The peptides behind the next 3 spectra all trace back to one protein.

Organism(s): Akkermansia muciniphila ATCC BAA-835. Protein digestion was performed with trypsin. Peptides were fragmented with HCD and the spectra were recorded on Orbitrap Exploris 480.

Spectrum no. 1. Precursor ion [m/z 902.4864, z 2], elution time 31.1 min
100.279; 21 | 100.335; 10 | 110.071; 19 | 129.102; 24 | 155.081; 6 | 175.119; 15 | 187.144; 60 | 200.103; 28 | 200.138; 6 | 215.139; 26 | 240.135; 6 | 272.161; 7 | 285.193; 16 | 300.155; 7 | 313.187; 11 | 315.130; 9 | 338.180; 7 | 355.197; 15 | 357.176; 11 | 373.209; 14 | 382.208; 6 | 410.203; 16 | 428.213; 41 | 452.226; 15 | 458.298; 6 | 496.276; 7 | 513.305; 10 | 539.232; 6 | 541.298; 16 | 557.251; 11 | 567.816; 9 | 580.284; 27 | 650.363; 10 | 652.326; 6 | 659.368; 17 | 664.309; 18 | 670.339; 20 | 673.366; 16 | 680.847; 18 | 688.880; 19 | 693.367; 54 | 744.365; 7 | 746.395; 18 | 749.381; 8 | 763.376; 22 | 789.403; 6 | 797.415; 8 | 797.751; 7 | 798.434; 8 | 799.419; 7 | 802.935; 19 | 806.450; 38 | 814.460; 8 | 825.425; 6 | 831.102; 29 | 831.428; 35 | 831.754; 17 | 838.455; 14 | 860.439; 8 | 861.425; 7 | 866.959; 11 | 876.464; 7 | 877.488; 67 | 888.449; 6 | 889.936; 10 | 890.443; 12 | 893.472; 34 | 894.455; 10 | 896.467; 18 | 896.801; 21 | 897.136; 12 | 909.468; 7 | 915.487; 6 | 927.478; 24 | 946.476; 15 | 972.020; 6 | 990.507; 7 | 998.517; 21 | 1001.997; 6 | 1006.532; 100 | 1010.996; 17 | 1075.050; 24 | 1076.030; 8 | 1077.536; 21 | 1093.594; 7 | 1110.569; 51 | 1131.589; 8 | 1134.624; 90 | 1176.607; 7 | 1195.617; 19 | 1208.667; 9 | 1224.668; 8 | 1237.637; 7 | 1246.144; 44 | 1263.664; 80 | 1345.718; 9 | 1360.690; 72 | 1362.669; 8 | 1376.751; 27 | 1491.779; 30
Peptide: AGALDLEKEAILQNYR
How sure: very high, 99%
Peaks accounted for:
y1: 175.119
y2: 338.180
y3: 452.226
y4: 580.284
y5: 693.367
y6: 806.450
y7: 877.488
y8: 1006.532
y9: 1134.624
y9 2+: 567.816
y10: 1263.664
y11: 1376.751
y11 2+: 688.880
y12: 1491.779
y12 2+: 746.395
y13 2+: 802.935
y14 2+: 838.455
y15 2+: 866.959
b3: 200.103
b4: 313.187
b5: 428.213
b6: 541.298
b7: 670.339
b8: 798.434
b9: 927.478
b10: 998.517
b5-H2O: 410.203
b7-H2O: 652.326
b9-H2O: 909.468
b11-H2O: 1093.594
a4: 285.193
a6: 513.305
prec-H2O 2+: 893.472
internal-ALD: 300.155
internal-GALD: 357.176
Likely also present: TITGIAKEIGHSHPSVSNIVGEMTAR/3 at m/z 902.47, with b2 215.139, b4 373.209, y6 664.309, y7 763.376, y8 876.464, y9 990.507, y10 1077.536, y11 1176.607, b12 1208.667, b13 1345.718, y13 1360.690

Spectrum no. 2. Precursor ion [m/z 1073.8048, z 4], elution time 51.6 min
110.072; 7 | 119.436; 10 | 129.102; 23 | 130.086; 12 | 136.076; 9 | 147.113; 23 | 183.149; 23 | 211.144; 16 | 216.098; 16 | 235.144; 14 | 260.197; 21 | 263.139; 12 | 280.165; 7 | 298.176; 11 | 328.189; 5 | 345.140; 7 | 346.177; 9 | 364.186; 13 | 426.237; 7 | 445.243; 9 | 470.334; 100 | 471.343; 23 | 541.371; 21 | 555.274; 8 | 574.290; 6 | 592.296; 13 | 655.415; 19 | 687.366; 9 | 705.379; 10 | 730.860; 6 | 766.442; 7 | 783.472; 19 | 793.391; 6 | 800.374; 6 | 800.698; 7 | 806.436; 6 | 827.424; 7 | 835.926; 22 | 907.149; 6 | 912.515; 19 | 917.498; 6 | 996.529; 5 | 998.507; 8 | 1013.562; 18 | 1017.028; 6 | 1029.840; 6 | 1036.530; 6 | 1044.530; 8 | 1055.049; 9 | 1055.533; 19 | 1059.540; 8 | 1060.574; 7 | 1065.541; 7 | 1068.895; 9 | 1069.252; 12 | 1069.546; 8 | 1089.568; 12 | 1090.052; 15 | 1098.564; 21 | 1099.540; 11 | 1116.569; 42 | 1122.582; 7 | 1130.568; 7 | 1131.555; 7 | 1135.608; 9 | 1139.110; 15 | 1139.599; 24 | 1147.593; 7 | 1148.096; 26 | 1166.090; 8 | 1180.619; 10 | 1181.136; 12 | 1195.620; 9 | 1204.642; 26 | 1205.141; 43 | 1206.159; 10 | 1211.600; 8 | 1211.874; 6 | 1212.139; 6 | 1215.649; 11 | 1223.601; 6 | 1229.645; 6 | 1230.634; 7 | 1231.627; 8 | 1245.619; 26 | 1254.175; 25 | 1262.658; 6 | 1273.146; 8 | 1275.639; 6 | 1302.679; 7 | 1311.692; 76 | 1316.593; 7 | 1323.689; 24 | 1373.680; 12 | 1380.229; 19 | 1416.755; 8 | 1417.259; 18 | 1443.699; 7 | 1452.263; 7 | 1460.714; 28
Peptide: VYTVEITGDEQKAREYLLSVLVDPISQECTEQNAPILK
How sure: very high, 99%
Peaks accounted for:
y1: 147.113
y2: 260.197
y4: 470.334
y5: 541.371
y6: 655.415
y7: 783.472
y8: 912.515
y9: 1013.562
y10: 1116.569
y11: 1245.619
y12: 1373.680
y13: 1460.714
y13 2+: 730.860
y15 2+: 835.926
b2: 263.139
b3: 364.186
b5: 592.296
b6: 705.379
b7: 806.436
b17 2+: 998.507
b18 2+: 1055.049
b19 2+: 1098.564
b20 2+: 1148.096
b21 2+: 1204.642
b22 2+: 1254.175
b23 2+: 1311.692
b24 3+: 907.149
b25 2+: 1416.755
b28 3+: 1059.540
y1-H2O: 129.102
y1-NH3: 130.086
y7-NH3: 766.442
y9-NH3: 996.529
y10-NH3: 1099.540
b3-H2O: 346.177
b4-H2O: 445.243
b5-H2O: 574.290
b6-H2O: 687.366
b19-H2O 2+: 1089.568
b19-NH3 2+: 1090.052
b23-H2O 2+: 1302.679
a2: 235.144
prec-NH3 4+: 1069.546
internal-PI-CO: 183.149
internal-PI: 211.144
internal-SQ: 216.098
internal-PIS-H2O: 280.165
internal-PIS: 298.176
internal-LVD: 328.189
internal-SQE: 345.140
internal-PISQ: 426.237
internal-PISQE: 555.274
imm(Y): 136.076
b21 2+ isotope: 1205.141
b25 2+ isotope: 1417.259

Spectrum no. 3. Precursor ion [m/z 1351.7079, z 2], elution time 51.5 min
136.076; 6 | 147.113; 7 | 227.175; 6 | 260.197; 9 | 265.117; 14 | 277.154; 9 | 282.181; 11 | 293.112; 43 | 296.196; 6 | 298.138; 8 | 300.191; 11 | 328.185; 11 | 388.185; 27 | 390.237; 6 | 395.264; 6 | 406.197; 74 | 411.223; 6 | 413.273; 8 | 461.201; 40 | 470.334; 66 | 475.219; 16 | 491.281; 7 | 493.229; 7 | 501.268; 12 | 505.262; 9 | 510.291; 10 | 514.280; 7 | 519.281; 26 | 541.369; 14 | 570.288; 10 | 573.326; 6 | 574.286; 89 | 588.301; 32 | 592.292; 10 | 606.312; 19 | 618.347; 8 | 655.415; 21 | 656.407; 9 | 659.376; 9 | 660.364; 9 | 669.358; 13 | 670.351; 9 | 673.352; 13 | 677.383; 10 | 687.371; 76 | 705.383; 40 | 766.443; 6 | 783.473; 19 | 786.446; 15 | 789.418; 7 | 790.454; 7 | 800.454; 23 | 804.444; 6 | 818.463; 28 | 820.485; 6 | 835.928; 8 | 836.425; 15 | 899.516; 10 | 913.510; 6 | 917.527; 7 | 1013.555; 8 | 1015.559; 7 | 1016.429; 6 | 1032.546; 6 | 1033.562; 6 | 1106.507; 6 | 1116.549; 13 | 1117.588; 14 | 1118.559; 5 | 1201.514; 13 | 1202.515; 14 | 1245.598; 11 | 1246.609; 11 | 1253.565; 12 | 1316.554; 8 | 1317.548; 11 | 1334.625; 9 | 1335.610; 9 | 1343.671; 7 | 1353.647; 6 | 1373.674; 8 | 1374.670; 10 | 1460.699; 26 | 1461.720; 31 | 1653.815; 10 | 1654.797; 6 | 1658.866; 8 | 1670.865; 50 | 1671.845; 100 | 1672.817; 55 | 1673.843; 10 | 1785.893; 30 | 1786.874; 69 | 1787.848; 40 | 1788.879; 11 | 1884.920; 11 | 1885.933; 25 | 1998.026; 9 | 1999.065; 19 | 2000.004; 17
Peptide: EYLLSVLVDPISQECTEQNAPILK
How sure: very high, 99%
Peaks accounted for:
y1: 147.113
y2: 260.197
y4: 470.334
y5: 541.369
y6: 655.415
y7: 783.473
y9: 1013.555
y11: 1245.598
y12: 1373.674
y13: 1460.699
y15: 1670.865
y15 2+: 835.928
y16: 1785.893
y17: 1884.920
y18: 1998.026
b2: 293.112
b3: 406.197
b4: 519.281
b5: 606.312
b6: 705.383
b7: 818.463
b8: 917.527
b9: 1032.546
y7-NH3: 766.443
y15-NH3: 1653.815
b3-H2O: 388.185
b4-H2O: 501.268
b5-H2O: 588.301
b6-H2O: 687.371
b7-H2O: 800.454
b8-H2O: 899.516
b15-H2O: 1671.845
b15-NH3: 1672.817
a2: 265.117
a6: 677.383
internal-LL: 227.175
internal-YL: 277.154
internal-API: 282.181
internal-LSV: 300.191
internal-LVD: 328.185
internal-YLL: 390.237
internal-APIL: 395.264
internal-LLSV: 413.273
imm(Y): 136.076
y15 2+ isotope: 836.425
y11 isotope: 1246.609
y12 isotope: 1374.670

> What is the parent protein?
Uncharacterized protein (Amuc_0533, B2UP01).

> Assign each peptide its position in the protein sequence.
VYTVEITGDEQKAREYLLSVLVDPISQECTEQNAPILK (55-92), EYLLSVLVDPISQECTEQNAPILK (69-92), AGALDLEKEAILQNYR (104-119).

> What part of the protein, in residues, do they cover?
Coverage 32% (54/167 residues).